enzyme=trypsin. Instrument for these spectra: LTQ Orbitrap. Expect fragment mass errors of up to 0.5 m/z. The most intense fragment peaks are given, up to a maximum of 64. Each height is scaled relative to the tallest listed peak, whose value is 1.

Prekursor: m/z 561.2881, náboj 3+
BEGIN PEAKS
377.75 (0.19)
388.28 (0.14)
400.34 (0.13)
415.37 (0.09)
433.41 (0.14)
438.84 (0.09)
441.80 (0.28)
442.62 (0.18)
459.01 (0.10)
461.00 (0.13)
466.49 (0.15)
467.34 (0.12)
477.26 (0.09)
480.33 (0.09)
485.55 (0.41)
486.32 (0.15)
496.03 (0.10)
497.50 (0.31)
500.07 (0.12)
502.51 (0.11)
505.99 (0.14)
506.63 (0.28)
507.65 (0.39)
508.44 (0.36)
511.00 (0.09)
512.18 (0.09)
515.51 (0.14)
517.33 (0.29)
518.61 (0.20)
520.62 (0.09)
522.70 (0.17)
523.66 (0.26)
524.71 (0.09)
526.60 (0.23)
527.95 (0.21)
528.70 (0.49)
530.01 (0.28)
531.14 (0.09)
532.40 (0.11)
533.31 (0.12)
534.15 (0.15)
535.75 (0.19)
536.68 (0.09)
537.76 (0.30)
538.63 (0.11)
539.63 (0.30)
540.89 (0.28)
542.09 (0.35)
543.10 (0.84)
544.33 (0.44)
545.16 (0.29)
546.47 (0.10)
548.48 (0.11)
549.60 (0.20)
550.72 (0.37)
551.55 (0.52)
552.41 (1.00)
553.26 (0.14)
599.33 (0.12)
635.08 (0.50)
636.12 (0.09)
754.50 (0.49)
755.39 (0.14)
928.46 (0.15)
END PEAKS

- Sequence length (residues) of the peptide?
  Number of residues: 15.

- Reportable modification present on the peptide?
  Yes. Present: acetylation on the N-terminus.

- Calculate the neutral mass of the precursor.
  Taking the proton mass 1.00728 off the m/z and then multiplying by 3 gives 1680.842 Da.

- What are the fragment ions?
  400.34 = y3, 754.50 = y6, 441.80 = y7++, 506.63 = y8++, 599.33 = y10++, 635.08 = y11++, 928.46 = b9, 755.39 = y6 isotope

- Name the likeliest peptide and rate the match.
  (ac)-ADGKAGEEKPEKPQR 99%

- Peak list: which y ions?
  y3, y6, y7, y8, y10 and y11.

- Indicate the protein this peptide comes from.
  PEST proteolytic signal-containing nuclear protein (Pcnp, Q6P8I4), residues 2 to 16.